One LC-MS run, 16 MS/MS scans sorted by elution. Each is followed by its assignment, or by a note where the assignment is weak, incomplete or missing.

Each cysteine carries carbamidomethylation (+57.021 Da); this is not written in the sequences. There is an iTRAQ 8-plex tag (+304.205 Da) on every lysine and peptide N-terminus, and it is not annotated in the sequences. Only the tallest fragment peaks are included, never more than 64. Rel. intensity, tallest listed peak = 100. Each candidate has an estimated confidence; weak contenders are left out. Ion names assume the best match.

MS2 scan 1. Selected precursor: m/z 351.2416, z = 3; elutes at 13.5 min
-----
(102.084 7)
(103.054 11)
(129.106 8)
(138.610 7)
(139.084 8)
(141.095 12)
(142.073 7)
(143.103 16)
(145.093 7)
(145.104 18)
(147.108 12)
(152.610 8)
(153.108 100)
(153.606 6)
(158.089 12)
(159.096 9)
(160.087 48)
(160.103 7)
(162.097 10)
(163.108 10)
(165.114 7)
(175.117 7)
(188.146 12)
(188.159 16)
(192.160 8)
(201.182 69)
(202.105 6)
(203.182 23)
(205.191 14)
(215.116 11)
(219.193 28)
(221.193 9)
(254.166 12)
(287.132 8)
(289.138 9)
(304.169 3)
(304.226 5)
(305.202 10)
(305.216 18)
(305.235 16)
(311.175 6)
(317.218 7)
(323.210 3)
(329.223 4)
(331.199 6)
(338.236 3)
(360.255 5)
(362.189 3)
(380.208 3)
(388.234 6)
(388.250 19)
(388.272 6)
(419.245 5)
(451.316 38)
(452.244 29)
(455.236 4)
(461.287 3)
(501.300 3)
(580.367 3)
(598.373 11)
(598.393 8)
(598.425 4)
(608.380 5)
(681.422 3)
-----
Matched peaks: none made
Best candidate: unassigned

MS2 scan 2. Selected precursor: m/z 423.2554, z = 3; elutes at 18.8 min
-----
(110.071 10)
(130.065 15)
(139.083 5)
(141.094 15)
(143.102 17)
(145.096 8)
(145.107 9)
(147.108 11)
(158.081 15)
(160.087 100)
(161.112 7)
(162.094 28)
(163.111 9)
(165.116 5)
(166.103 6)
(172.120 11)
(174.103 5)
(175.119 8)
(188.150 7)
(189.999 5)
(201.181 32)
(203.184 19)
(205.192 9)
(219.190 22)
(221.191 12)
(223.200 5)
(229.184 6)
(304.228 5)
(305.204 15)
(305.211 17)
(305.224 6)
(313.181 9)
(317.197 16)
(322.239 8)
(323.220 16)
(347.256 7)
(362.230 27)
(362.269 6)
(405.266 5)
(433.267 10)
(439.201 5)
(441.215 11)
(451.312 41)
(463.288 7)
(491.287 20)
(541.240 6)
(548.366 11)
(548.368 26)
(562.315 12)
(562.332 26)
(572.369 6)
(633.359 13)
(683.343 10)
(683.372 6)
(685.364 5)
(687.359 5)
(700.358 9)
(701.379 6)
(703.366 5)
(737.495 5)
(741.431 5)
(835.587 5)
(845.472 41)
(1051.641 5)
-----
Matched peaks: 451.312 y1 | 548.368 y2 | 633.359 b4 | 305.211 cleaved tag
Best candidate: VGDGSPK
Estimated confidence: 30%
Other possibilities: another sequence or form (70%)

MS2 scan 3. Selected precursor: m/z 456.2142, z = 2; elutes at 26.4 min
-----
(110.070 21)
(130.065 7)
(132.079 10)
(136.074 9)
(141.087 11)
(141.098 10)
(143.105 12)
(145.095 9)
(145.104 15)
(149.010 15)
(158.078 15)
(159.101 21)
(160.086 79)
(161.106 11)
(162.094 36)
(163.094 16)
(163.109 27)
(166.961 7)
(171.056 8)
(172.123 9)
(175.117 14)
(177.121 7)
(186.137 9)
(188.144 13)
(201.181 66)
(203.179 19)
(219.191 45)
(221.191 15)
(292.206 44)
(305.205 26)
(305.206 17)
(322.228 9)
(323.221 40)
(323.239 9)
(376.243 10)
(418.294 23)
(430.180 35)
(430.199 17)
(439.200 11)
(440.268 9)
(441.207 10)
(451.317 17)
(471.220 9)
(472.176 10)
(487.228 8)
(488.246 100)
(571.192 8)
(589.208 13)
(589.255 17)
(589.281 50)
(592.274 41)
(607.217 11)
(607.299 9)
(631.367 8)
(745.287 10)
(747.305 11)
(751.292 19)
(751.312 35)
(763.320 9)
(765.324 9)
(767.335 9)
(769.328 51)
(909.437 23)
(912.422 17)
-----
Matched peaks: none made
Best candidate: none found

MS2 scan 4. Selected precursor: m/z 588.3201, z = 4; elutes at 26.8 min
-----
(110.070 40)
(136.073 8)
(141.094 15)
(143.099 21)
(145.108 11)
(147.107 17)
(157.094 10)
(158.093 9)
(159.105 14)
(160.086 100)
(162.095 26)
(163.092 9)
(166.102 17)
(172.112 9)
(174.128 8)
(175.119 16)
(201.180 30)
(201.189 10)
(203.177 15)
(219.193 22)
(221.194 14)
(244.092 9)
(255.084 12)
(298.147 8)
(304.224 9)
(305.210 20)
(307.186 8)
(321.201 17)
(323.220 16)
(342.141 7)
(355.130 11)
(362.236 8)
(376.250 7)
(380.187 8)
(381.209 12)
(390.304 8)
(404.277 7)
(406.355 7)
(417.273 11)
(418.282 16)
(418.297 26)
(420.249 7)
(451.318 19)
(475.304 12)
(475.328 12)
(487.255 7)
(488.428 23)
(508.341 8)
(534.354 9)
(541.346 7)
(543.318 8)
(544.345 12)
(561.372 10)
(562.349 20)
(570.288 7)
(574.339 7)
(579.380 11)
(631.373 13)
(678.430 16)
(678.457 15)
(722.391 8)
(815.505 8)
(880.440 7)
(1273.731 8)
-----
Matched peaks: 451.318 y1 | 579.380 y2 | 678.457 y3 | 815.505 y4 | 418.297 b1 | 562.349 b3 | 722.391 b4 | 544.345 b3-18 | 390.304 a1 | 534.354 a3 | 110.070 immonium H
Best candidate: IGSCTQQDVELHVQK
Estimated confidence: 95%
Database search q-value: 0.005

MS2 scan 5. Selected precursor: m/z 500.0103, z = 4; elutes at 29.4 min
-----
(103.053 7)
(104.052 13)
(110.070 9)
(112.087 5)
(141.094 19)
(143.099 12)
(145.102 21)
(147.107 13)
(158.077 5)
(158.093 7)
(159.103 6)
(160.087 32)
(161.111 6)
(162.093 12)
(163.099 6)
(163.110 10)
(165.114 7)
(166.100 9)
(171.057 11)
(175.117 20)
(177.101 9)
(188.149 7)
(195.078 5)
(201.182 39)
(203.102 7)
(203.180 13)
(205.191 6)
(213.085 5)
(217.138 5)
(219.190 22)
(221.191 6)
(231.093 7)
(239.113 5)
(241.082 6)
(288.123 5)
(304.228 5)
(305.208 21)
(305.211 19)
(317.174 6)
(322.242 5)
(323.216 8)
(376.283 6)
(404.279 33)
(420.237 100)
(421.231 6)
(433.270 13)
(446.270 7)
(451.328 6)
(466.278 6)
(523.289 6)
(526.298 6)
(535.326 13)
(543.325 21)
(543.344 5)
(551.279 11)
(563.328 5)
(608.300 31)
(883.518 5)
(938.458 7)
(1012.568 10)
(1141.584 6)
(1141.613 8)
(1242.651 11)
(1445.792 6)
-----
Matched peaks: 175.117 y1 | 883.518 y4 | 1012.568 y5 | 1141.613 y6 | 1242.651 y7 | 420.237 b1 | 551.279 b2 | 608.300 b3 | 158.093 y1-17 | 433.270 y4-18^2 | 523.289 a2 | 104.052 immonium M | 112.087 immonium R-17 | 305.211 cleaved tag
Best candidate: DMGFTEEEFKR
Estimated confidence: 99%
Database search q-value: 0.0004

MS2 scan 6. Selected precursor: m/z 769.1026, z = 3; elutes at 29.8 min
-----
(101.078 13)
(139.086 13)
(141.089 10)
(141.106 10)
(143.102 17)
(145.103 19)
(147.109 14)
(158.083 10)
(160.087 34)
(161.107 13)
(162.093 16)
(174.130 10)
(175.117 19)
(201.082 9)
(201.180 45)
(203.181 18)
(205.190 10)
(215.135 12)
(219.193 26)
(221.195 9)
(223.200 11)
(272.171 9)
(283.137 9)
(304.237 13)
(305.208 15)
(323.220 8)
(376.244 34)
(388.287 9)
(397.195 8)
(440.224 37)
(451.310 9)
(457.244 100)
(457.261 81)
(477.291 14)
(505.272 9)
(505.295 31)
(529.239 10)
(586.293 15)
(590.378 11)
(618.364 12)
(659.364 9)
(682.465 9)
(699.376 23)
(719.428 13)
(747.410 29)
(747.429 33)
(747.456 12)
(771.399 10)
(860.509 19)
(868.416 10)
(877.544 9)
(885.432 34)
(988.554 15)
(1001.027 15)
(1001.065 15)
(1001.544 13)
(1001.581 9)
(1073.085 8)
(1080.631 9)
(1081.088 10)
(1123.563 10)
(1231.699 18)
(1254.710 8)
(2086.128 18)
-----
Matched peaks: 175.117 y1 | 457.244 y4 | 586.293 y5 | 699.376 y6 | 885.432 y8 | 659.364 y9^2 | 376.244 b1 | 505.295 b2 | 618.364 b3 | 747.410 b4 | 860.509 b5 | 988.554 b6 | 440.224 y4-17 | 868.416 y8-17 | 477.291 a2 | 590.378 a3 | 283.137 internal PGQ | 305.208 cleaved tag
Best candidate: AELEIQKDALEPGQR
Estimated confidence: 99%
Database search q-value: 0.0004

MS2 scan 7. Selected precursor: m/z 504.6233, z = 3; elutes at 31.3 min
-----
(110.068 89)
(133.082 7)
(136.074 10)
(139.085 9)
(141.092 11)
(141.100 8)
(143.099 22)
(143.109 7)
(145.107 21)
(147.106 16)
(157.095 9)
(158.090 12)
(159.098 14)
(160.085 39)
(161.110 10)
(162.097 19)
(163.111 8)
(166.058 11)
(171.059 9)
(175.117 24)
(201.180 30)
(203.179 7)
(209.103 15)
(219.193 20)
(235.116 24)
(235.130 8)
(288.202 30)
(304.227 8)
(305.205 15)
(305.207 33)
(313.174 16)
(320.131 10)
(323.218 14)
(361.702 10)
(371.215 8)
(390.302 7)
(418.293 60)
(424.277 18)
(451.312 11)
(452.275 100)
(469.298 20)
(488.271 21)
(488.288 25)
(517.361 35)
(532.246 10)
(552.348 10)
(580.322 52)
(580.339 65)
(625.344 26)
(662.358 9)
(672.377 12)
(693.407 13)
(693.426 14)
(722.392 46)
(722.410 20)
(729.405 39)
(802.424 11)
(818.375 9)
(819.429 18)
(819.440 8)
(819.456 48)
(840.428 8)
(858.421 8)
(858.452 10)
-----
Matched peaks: 175.117 y1 | 288.202 y2 | 488.288 y4 | 625.344 y5 | 313.174 y5^2 | 722.392 y6 | 361.702 y6^2 | 819.440 y7 | 452.275 b1 | 580.339 b2 | 693.426 b3 | 158.090 y1-17 | 802.424 y7-17 | 552.348 a2 | 532.246 internal PPHAE
Best candidate: FQIPPHAELR
Estimated confidence: 99%
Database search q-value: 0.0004

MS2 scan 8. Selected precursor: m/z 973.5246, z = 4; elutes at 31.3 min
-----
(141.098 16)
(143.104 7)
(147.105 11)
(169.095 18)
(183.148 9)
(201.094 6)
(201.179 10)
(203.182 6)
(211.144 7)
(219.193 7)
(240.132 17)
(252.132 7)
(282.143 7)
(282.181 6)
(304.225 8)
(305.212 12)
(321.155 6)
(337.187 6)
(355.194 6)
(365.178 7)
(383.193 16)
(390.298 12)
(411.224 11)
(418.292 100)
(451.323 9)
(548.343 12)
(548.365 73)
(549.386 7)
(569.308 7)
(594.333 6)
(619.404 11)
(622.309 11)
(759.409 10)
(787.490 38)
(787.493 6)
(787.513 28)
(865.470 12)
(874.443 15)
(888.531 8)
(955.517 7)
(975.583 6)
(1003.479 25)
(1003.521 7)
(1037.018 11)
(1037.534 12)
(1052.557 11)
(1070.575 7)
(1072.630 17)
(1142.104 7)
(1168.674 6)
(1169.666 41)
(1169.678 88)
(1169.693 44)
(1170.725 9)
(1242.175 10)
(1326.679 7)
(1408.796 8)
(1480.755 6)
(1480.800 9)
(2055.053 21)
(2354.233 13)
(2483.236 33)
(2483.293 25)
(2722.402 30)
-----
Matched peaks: 451.323 y1 | 548.365 y2 | 619.404 y3 | 787.493 y5 | 888.531 y6 | 975.583 y7 | 1072.630 y8 | 1169.678 y9 | 1408.796 y12 | 418.292 b1 | 759.409 b4 | 874.443 b5 | 1003.479 b6 | 1037.018 b18^2 | 1142.104 b20^2 | 2354.233 b21 | 2483.293 b22 | 2722.402 b25 | 2055.053 b18-18 | 390.298 a1 | 169.095 internal PA | 183.148 internal PL-28 | 211.144 internal PL | 240.132 internal APA | 282.143 internal PPS | 282.181 internal PLA | 337.187 internal PAPA | 383.193 internal PPST | 411.224 internal PLAE | 305.212 cleaved tag
Best candidate: LPEDDEPPARPPAPAGASPLAEPAAPPSTPAAPK
Estimated confidence: 90%
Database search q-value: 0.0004

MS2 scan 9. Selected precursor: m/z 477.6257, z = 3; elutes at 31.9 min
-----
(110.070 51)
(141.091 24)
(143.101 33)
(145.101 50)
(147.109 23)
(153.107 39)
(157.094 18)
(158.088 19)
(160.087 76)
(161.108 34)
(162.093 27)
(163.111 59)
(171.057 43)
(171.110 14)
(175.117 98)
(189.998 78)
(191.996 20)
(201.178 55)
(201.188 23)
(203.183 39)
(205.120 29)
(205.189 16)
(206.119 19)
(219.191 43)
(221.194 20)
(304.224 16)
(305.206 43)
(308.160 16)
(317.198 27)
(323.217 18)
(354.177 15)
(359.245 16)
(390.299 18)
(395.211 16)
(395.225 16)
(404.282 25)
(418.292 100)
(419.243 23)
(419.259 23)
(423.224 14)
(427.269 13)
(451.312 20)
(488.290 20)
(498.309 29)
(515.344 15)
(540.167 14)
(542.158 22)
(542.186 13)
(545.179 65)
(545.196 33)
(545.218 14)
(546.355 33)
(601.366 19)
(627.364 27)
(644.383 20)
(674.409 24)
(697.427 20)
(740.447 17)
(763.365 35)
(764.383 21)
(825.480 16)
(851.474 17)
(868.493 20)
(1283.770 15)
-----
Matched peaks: 175.117 y1 | 515.344 y4 | 644.383 y5 | 418.292 b1 | 546.355 b2 | 674.409 b3 | 498.309 y4-17 | 627.364 y5-17 | 740.447 y6-17 | 868.493 y7-17 | 390.299 a1
Best candidate: LQQLEALRR
Estimated confidence: 85%
Other possibilities: another sequence or form (15%)
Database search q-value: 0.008

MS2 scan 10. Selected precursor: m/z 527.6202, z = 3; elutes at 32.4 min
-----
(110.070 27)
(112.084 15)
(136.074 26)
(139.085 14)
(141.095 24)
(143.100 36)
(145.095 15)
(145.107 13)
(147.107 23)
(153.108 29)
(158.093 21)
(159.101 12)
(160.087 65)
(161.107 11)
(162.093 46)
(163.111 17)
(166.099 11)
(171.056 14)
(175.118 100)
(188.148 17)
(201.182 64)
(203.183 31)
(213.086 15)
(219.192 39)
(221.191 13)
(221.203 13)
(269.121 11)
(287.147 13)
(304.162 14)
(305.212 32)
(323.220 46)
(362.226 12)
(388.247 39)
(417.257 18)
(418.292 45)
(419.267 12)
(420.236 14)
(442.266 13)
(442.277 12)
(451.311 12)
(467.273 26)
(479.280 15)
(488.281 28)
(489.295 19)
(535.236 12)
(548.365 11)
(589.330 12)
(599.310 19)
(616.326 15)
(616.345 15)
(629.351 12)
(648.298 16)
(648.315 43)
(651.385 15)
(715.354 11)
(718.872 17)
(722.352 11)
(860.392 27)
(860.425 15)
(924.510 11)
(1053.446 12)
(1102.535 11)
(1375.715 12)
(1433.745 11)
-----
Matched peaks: 175.118 y1 | 535.236 y4 | 648.315 y5 | 860.392 y7 | 418.292 b1 | 467.273 b5^2 | 158.093 y1-17 | 305.212 cleaved tag
Best candidate: LFRPDLNMDR
Estimated confidence: 99%
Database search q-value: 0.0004

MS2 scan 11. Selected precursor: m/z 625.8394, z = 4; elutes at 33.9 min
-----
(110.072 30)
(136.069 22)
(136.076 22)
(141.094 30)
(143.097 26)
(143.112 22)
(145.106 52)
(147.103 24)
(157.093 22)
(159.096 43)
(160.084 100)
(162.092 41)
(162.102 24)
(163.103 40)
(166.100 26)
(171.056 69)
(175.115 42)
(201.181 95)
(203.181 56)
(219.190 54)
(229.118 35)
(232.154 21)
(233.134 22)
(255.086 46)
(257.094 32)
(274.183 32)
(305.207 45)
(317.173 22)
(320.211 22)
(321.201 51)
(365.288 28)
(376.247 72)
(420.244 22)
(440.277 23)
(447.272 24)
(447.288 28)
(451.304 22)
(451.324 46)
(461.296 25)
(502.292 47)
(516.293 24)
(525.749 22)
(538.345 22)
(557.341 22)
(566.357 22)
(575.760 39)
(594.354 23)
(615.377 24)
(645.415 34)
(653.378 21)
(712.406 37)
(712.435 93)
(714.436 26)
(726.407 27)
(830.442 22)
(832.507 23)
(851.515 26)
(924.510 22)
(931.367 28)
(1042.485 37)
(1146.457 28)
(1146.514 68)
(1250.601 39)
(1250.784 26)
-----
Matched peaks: none made
Best candidate: no reliable match

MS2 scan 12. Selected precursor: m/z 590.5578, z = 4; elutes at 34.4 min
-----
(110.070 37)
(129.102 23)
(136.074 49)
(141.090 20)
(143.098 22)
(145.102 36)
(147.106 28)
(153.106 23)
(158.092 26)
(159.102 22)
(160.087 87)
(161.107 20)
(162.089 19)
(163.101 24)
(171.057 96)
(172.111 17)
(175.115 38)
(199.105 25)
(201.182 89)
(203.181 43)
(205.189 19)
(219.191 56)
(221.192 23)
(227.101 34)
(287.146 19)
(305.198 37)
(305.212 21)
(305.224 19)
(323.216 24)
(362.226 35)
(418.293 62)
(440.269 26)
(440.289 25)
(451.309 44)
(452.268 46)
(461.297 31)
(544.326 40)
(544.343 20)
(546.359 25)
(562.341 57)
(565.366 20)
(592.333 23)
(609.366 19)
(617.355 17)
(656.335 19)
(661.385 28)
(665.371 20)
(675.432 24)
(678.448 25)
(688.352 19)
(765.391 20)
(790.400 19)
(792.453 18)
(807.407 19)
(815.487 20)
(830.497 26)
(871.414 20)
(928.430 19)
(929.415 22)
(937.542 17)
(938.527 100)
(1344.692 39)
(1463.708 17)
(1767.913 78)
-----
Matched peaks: none made
Best candidate: none found

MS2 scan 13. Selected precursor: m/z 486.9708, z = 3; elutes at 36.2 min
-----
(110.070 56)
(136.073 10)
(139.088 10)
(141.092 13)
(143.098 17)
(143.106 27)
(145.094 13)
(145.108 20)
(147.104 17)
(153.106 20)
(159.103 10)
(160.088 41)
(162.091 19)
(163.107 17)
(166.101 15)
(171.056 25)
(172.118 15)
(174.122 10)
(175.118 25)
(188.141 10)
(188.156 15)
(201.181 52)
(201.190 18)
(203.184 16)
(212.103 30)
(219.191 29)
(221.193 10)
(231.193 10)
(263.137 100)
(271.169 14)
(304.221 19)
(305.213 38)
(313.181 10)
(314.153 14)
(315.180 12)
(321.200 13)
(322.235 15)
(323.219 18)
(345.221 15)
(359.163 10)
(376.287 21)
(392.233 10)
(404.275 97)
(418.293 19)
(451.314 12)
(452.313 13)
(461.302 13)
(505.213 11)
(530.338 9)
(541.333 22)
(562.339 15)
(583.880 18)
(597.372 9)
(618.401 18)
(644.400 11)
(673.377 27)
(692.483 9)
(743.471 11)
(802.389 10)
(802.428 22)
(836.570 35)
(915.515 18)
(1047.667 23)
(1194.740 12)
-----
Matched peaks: none made
Best candidate: not identified

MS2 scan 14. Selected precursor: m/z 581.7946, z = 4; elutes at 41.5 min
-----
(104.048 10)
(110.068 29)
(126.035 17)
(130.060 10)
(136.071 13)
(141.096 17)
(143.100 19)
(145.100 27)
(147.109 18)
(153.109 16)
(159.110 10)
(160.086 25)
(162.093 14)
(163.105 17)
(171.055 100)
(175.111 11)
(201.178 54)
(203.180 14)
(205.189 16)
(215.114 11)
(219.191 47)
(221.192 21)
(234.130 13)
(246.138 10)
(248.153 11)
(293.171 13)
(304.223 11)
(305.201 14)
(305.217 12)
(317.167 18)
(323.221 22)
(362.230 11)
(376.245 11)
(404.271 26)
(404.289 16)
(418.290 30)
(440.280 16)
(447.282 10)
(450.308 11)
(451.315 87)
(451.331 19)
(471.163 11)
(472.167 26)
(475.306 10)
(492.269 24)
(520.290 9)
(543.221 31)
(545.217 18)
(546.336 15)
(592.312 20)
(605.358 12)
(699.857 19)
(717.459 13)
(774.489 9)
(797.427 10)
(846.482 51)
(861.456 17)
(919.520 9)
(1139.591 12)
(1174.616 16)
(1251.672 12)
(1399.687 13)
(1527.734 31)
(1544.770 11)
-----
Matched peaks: none made
Best candidate: unidentified

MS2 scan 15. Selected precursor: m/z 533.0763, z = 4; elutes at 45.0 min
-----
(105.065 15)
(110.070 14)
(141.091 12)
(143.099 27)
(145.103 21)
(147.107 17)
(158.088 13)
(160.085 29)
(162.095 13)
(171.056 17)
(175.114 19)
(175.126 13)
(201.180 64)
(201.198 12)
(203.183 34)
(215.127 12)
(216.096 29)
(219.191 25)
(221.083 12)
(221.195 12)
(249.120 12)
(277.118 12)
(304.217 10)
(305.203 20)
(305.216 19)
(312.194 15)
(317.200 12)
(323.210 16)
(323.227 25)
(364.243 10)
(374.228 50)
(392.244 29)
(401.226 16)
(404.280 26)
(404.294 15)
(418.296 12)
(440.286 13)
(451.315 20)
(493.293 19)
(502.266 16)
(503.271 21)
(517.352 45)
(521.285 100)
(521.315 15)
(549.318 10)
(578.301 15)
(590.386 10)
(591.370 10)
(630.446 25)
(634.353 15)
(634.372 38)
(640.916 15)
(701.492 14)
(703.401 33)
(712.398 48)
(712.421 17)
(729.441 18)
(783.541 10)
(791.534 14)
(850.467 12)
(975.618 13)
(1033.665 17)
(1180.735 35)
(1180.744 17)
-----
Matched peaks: 451.315 y1 | 418.296 b1 | 634.372 b3 | 590.386 b5^2 | 640.916 b6^2 | 729.441 b4-18 | 305.216 cleaved tag
Best candidate: LSEIKTEAPTK
Estimated confidence: 45%
Other possibilities: another sequence or form (55%)

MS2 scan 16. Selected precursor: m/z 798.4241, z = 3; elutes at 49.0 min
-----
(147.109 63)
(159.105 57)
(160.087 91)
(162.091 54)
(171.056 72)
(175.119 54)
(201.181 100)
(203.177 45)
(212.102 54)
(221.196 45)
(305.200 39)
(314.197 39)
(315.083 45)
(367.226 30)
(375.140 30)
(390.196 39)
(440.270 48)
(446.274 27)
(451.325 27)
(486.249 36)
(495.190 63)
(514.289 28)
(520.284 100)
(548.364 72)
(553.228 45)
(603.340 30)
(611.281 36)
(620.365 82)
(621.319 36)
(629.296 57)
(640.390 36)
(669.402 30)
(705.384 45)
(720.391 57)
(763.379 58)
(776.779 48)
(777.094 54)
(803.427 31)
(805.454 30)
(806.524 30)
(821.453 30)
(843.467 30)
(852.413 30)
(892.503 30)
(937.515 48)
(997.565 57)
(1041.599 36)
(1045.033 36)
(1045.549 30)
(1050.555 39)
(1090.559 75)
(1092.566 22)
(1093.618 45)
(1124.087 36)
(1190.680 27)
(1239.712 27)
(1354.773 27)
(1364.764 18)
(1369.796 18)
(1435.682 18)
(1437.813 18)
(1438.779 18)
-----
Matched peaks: none made
Best candidate: unidentified

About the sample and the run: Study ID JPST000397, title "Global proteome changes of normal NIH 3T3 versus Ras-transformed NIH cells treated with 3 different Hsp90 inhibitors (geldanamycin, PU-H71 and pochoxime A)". The sample analysed here came from Mus musculus. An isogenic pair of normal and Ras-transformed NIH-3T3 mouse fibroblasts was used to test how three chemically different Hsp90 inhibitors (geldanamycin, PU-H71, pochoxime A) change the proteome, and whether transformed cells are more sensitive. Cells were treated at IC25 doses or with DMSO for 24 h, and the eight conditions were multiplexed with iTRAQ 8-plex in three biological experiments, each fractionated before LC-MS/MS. Proteolysis: trypsin. The peptides were measured on TripleTOF 5600.